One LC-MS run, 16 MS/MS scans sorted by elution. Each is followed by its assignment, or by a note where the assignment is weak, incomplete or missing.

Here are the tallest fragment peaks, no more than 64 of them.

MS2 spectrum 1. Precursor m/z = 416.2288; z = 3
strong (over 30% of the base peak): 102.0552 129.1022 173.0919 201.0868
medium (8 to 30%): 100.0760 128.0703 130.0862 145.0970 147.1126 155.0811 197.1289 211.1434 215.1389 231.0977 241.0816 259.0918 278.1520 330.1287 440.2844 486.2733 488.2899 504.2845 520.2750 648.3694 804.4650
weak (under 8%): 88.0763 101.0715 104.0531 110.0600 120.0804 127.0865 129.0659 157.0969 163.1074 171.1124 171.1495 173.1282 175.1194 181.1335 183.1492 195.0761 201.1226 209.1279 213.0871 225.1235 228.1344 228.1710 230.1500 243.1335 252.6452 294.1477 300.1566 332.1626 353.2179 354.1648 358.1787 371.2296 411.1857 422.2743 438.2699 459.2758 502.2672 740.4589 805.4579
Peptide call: AEELGVKP[+15.9949]LM[+15.9949]K
Reliability: very low, 35%
Lower-ranked matches: nothing close
Fragment matches: 102.0552 (imm. E) | 104.0531 (imm. M) | 129.1022 (y1-18) | 130.0862 (y1-17) | 147.1126 (y1) | 173.0919 (a2) | 201.0868 (b2) | 230.1500 (y2-64) | 294.1477 (y2) | 300.1566 (int ELG) | 330.1287 (b3) | 459.2758 (y8(2+)) | 502.2672 (y4-18) | 520.2750 (y4) | 648.3694 (y5) | 804.4650 (y7)

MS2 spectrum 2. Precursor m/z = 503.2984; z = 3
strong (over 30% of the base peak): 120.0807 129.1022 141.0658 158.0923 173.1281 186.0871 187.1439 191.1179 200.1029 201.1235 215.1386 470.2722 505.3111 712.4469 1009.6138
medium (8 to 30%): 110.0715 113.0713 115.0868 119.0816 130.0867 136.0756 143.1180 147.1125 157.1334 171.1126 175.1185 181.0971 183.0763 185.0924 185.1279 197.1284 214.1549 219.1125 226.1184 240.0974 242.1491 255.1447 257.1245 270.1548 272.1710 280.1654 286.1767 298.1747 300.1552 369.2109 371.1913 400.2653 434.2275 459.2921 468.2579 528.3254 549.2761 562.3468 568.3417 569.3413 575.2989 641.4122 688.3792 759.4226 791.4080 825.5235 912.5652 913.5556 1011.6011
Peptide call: NAAQLPSIAIQKPR as its M+1 isotope
Reliability: high, 99%
Lower-ranked matches: nothing close
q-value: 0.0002 | Residues whose order the peaks leave open: N1-A2, Q4-L5
Fragment matches: 158.0923 (a2) | 175.1185 (y1) | 186.0871 (b2) | 240.0974 (b3-17) | 255.1447 (y2-17) | 257.1245 (b3) | 272.1710 (y2) | 280.1654 (int LPS-18) | 298.1747 (int LPS) | 369.2109 (int PSIA) | 400.2653 (y3) | 505.3111 (y9(2+)) | 528.3254 (y4) | 641.4122 (y5) | 712.4469 (y6) | 825.5235 (y7) | 912.5652 (y8) | 1009.6138 (y9)

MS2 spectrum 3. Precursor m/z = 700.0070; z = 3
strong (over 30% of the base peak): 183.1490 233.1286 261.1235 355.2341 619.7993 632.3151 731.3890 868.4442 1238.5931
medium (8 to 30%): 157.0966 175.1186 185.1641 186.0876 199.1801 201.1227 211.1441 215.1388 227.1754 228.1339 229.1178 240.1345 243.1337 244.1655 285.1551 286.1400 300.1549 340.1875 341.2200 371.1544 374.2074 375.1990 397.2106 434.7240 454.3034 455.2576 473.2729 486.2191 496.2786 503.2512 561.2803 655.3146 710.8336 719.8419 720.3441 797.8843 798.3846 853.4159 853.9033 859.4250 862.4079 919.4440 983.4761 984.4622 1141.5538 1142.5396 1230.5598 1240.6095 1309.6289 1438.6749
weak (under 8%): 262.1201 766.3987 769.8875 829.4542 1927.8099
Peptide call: YPLEGVEAPSADHVAWAER as its M+1 isotope
Reliability: high, 99%
Lower-ranked matches: nothing close
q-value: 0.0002 | Residues whose order the peaks leave open: Y1-P2, G5-V6, P9-A11, A17-E18
Fragment matches: 157.0966 (int GV) | 175.1186 (y1) | 183.1490 (int PL-28) | 201.1227 (int VE-28) | 211.1441 (int PL) | 215.1388 (int LE-28) | 229.1178 (int VE) | 233.1286 (a2) | 243.1337 (int LE) | 261.1235 (b2) | 286.1400 (int EGV) | 300.1549 (int LEG) | 340.1875 (int PLE) | 371.1544 (int PSAD) | 374.2074 (b3) | 375.1990 (y3) | 397.2106 (int PLEG) | 434.7240 (y7(2+)) | 496.2786 (int PLEGV) | 503.2512 (b4) | 561.2803 (y4) | 619.7993 (y11(2+)) | 632.3151 (y5) | 655.3146 (y12(2+)) | 710.8336 (y13-18(2+)) | 719.8419 (y13(2+)) | 720.3441 (y13(2+) 13C) | 731.3890 (y6) | 797.8843 (y15(2+)) | 798.3846 (y15(2+) 13C) | 859.4250 (b8) | 862.4079 (y16(2+)) | 868.4442 (y7) | 983.4761 (y8) | 1238.5931 (y11) | 1309.6289 (y12) | 1438.6749 (y13)

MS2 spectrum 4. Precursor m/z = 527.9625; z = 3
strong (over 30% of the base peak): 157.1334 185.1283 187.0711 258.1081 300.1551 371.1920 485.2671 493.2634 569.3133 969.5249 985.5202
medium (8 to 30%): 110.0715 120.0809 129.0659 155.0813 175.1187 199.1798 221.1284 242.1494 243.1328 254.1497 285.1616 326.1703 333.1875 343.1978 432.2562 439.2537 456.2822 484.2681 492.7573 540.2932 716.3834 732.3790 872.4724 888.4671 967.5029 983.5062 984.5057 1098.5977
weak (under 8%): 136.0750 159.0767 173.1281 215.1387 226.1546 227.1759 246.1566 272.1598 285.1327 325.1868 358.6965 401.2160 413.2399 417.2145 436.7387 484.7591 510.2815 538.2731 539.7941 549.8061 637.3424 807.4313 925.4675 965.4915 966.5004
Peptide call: IAGELLP[+15.9949]GVFHVSAR
Reliability: medium, 75%
Lower-ranked matches: nothing close
Fragment matches: 110.0715 (imm. H) | 120.0809 (imm. F) | 129.0659 (int AG) | 157.1334 (a2) | 159.0767 (int SA) | 175.1187 (y1) | 185.1283 (b2) | 187.0711 (int GE) | 199.1798 (int LL-28) | 215.1387 (int EL-28) | 227.1759 (int LL) | 242.1494 (b3) | 243.1328 (int EL) | 246.1566 (y2) | 258.1081 (int AGE) | 285.1327 (int FH) | 285.1616 (y5(2+)) | 300.1551 (int GEL) | 333.1875 (y3) | 343.1978 (a4) | 358.6965 (y6(2+)) | 371.1920 (b4) | 413.2399 (int GELL) | 417.2145 (int P[+15.9949]GVF) | 432.2562 (y4) | 436.7387 (y8(2+)) | 493.2634 (y9(2+)) | 549.8061 (y10(2+)) | 569.3133 (y5) | 716.3834 (y6) | 872.4724 (y8) | 967.5029 (y9-18) | 985.5202 (y9) | 1098.5977 (y10)

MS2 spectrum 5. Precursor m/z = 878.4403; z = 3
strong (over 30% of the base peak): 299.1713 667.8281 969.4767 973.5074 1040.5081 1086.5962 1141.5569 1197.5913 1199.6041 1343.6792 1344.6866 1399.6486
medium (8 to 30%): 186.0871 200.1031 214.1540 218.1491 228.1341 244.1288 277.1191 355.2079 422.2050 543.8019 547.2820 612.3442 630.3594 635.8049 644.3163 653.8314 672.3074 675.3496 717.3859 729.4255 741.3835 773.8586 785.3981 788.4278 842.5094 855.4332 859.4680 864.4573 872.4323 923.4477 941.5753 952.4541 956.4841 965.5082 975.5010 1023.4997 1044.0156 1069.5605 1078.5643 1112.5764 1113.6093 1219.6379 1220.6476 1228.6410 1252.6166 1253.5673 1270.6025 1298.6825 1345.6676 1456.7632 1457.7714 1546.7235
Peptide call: KDGFVQIANIFEETANNEKEHAK as its M+1 isotope
Reliability: high, 99%
Lower-ranked matches: nothing close
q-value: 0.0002 | Residues whose order the peaks leave open: G3-V5, K19-E20, A22-K23
Fragment matches: 186.0871 (int AN) | 218.1491 (y2) | 228.1341 (int VQ) | 244.1288 (b2) | 277.1191 (int FE) | 299.1713 (int IAN) | 355.2079 (y3) | 543.8019 (b10(2+)) | 547.2820 (b5) | 612.3442 (y5) | 635.8049 (y11(2+)) | 675.3496 (b6) | 741.3835 (y6) | 773.8586 (y13(2+)) | 788.4278 (b7) | 855.4332 (y7) | 859.4680 (b8) | 872.4323 (prec-17(3+)) | 952.4541 (y8-17) | 956.4841 (b9-17) | 969.4767 (y8) | 973.5074 (b9) | 1023.4997 (y9-17) | 1040.5081 (y9) | 1069.5605 (b10-17) | 1086.5962 (b10) | 1141.5569 (y10) | 1252.6166 (y22(2+)) | 1253.5673 (y11-17) | 1270.6025 (y11) | 1344.6866 (b12-18) | 1345.6676 (b12-17) | 1399.6486 (y12) | 1546.7235 (y13)

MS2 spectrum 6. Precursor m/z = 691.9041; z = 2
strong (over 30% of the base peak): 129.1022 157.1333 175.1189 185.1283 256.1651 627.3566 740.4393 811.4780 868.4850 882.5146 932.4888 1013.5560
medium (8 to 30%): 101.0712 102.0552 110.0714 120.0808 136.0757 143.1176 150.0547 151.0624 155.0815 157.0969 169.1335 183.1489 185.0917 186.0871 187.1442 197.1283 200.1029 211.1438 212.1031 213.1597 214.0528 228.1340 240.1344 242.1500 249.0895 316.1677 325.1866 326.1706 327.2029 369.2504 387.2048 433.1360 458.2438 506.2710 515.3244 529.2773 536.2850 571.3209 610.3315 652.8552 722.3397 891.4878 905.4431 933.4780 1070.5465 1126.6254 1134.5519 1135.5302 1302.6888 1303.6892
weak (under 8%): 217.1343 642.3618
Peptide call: ALALMAALPAGVQR as its M+1 isotope
Reliability: high, 99%
Lower-ranked matches: nothing close
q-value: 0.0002 | Residues whose order the peaks leave open: A1-L2, P9-Q13
Fragment matches: 101.0712 (imm. Q) | 129.1022 (int GV-28) | 157.0969 (int GV) | 157.1333 (a2) | 175.1189 (y1) | 183.1489 (int LP-28) | 185.1283 (b2) | 211.1438 (int LP) | 228.1340 (int VQ) | 256.1651 (b3) | 316.1677 (int ALM) | 325.1866 (int PAGV) | 369.2504 (b4) | 387.2048 (int ALMA) | 571.3209 (b6) | 610.3315 (y6-17) | 627.3566 (y6) | 642.3618 (b7) | 740.4393 (y7) | 811.4780 (y8) | 882.5146 (y9) | 1013.5560 (y10)

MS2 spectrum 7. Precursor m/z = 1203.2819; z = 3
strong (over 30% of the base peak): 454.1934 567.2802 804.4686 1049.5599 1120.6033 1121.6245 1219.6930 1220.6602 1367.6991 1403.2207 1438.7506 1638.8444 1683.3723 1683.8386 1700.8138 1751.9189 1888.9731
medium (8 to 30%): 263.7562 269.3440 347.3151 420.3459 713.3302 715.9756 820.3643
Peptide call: QIGGDLFAAGQSISADSVHIGGSAFVAGSTVTLTNTR as its M+2 isotope
Reliability: low, 50%
Lower-ranked matches: QIGGDLFAAGQ[+0.9840]SISADSVHIGGSAFVAGSTVTLTNTR as its M+1 isotope (very low, 10%)
Fragment matches (first sequence): 454.1934 (b5-17) | 567.2802 (b6-17) | 804.4686 (y7) | 1049.5599 (y10) | 1120.6033 (y11) | 1638.8444 (y17) | 1700.8138 (b18-17) | 1751.9189 (y18) | 1888.9731 (y19)

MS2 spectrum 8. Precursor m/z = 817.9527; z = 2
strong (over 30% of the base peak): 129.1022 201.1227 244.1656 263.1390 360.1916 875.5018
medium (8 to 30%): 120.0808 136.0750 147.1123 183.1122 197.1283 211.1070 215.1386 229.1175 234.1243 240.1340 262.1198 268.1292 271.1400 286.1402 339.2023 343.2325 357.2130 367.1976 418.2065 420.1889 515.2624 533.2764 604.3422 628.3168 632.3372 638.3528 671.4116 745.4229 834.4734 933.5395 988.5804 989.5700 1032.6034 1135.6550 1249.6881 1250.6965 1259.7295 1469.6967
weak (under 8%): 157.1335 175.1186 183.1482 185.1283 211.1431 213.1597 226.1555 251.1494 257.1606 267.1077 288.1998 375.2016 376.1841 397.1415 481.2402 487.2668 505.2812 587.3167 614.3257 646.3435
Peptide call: EVGVNFIGGFSALVPK as its M+1 isotope
Reliability: high, 99%
Lower-ranked matches: nothing close
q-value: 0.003 | Residues whose order the peaks leave open: E1-V2, G8-L13
Fragment matches: 120.0808 (imm. F) | 129.1022 (y1-18) | 147.1123 (y1) | 201.1227 (a2) | 211.1070 (b2-18) | 226.1555 (y2-18) | 229.1175 (b2) | 244.1656 (y2) | 262.1198 (int GGF) | 268.1292 (b3-18) | 271.1400 (int GVN) | 286.1402 (b3) | 343.2325 (y3) | 367.1976 (b4-18) | 375.2016 (int NFI) | 418.2065 (int GVNF) | 481.2402 (b5-18) | 628.3168 (b6-18) | 875.5018 (y9) | 988.5804 (y10) | 1135.6550 (y11) | 1249.6881 (y12) | 1250.6965 (y12 13C)

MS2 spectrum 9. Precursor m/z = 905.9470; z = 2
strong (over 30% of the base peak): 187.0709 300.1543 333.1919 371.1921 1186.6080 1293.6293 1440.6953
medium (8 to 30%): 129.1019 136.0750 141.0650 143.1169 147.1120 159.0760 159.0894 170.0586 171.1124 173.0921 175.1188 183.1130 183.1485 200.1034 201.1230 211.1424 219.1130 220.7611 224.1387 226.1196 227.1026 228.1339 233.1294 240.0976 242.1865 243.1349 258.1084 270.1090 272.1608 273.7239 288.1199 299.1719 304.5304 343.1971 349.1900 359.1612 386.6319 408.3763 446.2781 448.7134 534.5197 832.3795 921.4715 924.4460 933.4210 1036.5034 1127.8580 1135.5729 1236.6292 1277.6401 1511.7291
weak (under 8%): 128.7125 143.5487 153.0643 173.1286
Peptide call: GELAFGTVDC[+57.0215]W[+15.9949]LLWK
Reliability: medium, 70%
Lower-ranked matches: nothing close
Fragment matches: 129.1019 (y1-18) | 147.1120 (y1) | 159.0760 (a2) | 159.0894 (imm. W) | 173.1286 (int TV-28) | 183.1130 (int TV-18) | 187.0709 (b2) | 201.1230 (int TV) | 219.1130 (int AF) | 243.1349 (int EL) | 272.1608 (a3) | 300.1543 (b3) | 333.1919 (y2) | 343.1971 (a4) | 371.1921 (b4) | 446.2781 (y3) | 921.4715 (y6) | 1036.5034 (y7) | 1135.5729 (y8) | 1236.6292 (y9) | 1293.6293 (y10) | 1440.6953 (y11) | 1511.7291 (y12)

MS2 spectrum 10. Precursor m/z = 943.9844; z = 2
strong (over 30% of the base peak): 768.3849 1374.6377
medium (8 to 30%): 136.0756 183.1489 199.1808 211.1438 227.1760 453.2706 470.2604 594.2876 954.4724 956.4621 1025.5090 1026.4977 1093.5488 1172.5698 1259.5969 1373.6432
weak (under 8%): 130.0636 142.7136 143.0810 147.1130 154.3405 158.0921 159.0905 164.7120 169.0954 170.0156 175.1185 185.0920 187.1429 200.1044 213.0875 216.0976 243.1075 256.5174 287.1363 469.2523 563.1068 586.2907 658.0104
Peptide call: LLTGQNSFAWPAMFFR as its M+1 isotope
Reliability: fairly high, 90%
Lower-ranked matches: nothing close
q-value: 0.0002 | Residues whose order the peaks leave open: T3-Q5, P11-M13
Fragment matches: 158.0921 (y1-17) | 159.0905 (imm. W) | 169.0954 (int PA) | 175.1185 (y1) | 199.1808 (a2) | 227.1760 (b2) | 243.1075 (int QN) | 287.1363 (int TGQ) | 469.2523 (y3) | 768.3849 (y6) | 954.4724 (y7) | 1025.5090 (y8) | 1172.5698 (y9) | 1259.5969 (y10) | 1373.6432 (y11) | 1374.6377 (y11 13C)

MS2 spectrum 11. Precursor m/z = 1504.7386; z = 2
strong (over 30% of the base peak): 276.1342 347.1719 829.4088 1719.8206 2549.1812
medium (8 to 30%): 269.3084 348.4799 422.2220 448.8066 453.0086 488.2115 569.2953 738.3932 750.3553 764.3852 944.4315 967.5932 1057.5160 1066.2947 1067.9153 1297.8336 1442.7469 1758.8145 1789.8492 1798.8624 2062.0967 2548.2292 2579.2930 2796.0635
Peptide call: FQAIPGFADYVQDNTGLILDPYFSSTK as its M+1 isotope
Reliability: medium, 75%
Lower-ranked matches: FQAIPGFADYVQDN[+0.9840]TGLILDPYFSSTK (very low, 10%)
Fragment matches (first sequence): 276.1342 (b2) | 347.1719 (b3) | 422.2220 (y4) | 488.2115 (int PGFAD) | 569.2953 (y5) | 829.4088 (y7) | 944.4315 (y8) | 1057.5160 (y9) | 1798.8624 (y16) | 2548.2292 (y23)

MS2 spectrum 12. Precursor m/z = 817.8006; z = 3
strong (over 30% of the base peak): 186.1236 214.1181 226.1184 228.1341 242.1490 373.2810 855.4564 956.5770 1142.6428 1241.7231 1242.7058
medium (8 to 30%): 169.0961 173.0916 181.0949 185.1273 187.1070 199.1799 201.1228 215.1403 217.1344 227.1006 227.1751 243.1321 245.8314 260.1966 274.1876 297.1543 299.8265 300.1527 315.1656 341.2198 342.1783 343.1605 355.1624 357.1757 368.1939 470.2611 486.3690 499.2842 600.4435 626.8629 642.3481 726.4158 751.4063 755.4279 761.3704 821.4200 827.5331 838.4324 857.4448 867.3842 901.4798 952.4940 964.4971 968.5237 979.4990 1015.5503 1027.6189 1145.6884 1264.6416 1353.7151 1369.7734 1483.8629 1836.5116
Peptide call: NVTALNLEIIQVDAENNLLLIK as its M+1 isotope
Reliability: high, 99%
Lower-ranked matches: nothing close
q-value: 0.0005 | Residues whose order the peaks leave open: N1-V2, A4-L5, N6-L7, N16-L18, I21-K22
Fragment matches: 173.0916 (int TA) | 185.1273 (int AL) | 186.1236 (a2) | 199.1799 (int II-28) | 201.1228 (int VT) | 214.1181 (b2) | 215.1403 (int LE-28) | 227.1751 (int II) | 228.1341 (int LN) | 242.1490 (int IQ) | 243.1321 (int LE) | 260.1966 (y2) | 297.1543 (b3-18) | 315.1656 (b3) | 341.2198 (int LNL) | 342.1783 (int NNL) | 343.1605 (int QVD) | 357.1757 (int NLE) | 368.1939 (b4-18) | 373.2810 (y3) | 470.2611 (int LNLE) | 486.3690 (y4) | 499.2842 (b5) | 726.4158 (b7) | 827.5331 (y7) | 838.4324 (b8-17) | 855.4564 (b8) | 956.5770 (y8) | 1027.6189 (y9) | 1142.6428 (y10) | 1241.7231 (y11) | 1369.7734 (y12)

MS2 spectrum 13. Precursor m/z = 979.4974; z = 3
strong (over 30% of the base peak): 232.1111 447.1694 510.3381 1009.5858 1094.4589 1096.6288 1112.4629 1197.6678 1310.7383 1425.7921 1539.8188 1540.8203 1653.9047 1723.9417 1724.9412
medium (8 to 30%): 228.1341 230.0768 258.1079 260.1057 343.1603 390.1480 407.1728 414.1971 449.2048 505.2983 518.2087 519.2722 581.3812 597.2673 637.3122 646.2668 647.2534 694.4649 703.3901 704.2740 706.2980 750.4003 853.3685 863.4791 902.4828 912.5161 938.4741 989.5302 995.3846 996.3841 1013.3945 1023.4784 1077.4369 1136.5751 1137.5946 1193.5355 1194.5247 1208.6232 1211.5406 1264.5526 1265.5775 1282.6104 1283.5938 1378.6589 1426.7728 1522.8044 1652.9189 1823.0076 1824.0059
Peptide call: QMFGAEGYEVVAINDLTSPSMLAHLLK as its M+2 isotope
Reliability: high, 98%
Lower-ranked matches: nothing close
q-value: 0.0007 | Residues whose order the peaks leave open: Q1-M2, G4-E9, S20-M21, H24-K27
Fragment matches: 228.1341 (int IN) | 230.0768 (int ND) | 232.1111 (a2) | 258.1079 (int GAE) | 260.1057 (b2) | 343.1603 (int IND) | 390.1480 (b3-17) | 407.1728 (b3) | 414.1971 (int AIND) | 447.1694 (b4-17) | 449.2048 (int GYEV) | 505.2983 (y9(2+)) | 510.3381 (y4) | 518.2087 (b5-17) | 581.3812 (y5) | 637.3122 (int PSMLAH) | 646.2668 (b6-18) | 647.2534 (b6-17) | 694.4649 (y6) | 704.2740 (b7-17) | 912.5161 (y8) | 995.3846 (b9-18) | 996.3841 (b9-17) | 1009.5858 (y9) | 1013.3945 (b9) | 1094.4589 (b10-18) | 1096.6288 (y10) | 1112.4629 (b10) | 1193.5355 (b11-18) | 1194.5247 (b11-17) | 1197.6678 (y11) | 1211.5406 (b11) | 1264.5526 (b12-18) | 1310.7383 (y12) | 1378.6589 (b13-17) | 1425.7921 (y13) | 1522.8044 (y14-17) | 1539.8188 (y14) | 1540.8203 (y14 13C) | 1652.9189 (y15) | 1723.9417 (y16) | 1724.9412 (y16 13C) | 1823.0076 (y17) | 1824.0059 (y17 13C)

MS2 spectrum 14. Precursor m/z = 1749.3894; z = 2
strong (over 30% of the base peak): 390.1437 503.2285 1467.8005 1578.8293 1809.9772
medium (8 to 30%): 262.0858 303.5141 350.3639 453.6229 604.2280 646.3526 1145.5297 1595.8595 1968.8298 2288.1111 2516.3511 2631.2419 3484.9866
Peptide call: M[+15.9949]NQIISYDLDNYTVTIQPGVLLNDLAEDALK as its M+2 isotope
Reliability: low, 60%
Lower-ranked matches: nothing close
Fragment matches: 262.0858 (b2) | 390.1437 (b3) | 503.2285 (b4) | 1467.8005 (y14) | 1578.8293 (y15-17) | 1595.8595 (y15) | 1809.9772 (y17)

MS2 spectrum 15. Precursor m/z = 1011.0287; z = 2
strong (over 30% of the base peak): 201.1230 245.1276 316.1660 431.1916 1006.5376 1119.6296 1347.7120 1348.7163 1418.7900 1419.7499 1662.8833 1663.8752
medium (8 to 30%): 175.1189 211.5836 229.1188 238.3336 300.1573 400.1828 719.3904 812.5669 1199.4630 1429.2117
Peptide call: DLEPFADILSTVSC[+57.0215]ALIR as its M+1 isotope
Reliability: fairly high, 90%
Lower-ranked matches: nothing close
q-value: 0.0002 | Residues whose order the peaks leave open: D1-L2, P4-F5, D7-I8, S10-V12, S13-I17
Fragment matches: 175.1189 (y1) | 201.1230 (a2) | 229.1188 (b2) | 245.1276 (int PF) | 300.1573 (int ADI) | 316.1660 (int PFA) | 431.1916 (int PFAD) | 719.3904 (y6) | 1006.5376 (y9) | 1119.6296 (y10) | 1347.7120 (y12) | 1348.7163 (y12 13C) | 1418.7900 (y13) | 1662.8833 (y15) | 1663.8752 (y15 13C)

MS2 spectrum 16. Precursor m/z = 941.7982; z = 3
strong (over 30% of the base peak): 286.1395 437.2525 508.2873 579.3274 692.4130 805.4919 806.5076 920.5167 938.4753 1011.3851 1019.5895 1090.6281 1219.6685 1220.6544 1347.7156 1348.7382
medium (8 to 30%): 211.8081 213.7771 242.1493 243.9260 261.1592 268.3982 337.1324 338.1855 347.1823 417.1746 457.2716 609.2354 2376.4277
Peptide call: QYDMAFDASIFSVQEAVDLLAAVYR as its M+1 isotope
Reliability: high, 99%
Lower-ranked matches: nothing close
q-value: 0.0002 | Residues whose order the peaks leave open: Q1-A5, F6-V13, Y24-R25
Fragment matches: 242.1493 (int AAV) | 261.1592 (int IF) | 286.1395 (int AVD) | 338.1855 (y2) | 437.2525 (y3) | 508.2873 (y4) | 579.3274 (y5) | 609.2354 (b5) | 692.4130 (y6) | 805.4919 (y7) | 920.5167 (y8) | 1011.3851 (b9-18) | 1019.5895 (y9) | 1090.6281 (y10) | 1219.6685 (y11) | 1347.7156 (y12)

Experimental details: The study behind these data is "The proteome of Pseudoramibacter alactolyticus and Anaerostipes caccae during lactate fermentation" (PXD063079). The study's record names Anaerostipes caccae and Pseudoramibacter alactolyticus. Sample conditions: material: cells; time: mid-exponential phase. The protein sample was treated with trypsin for digestion. The spectra come from Q Exactive, and fragmentation was by HCD.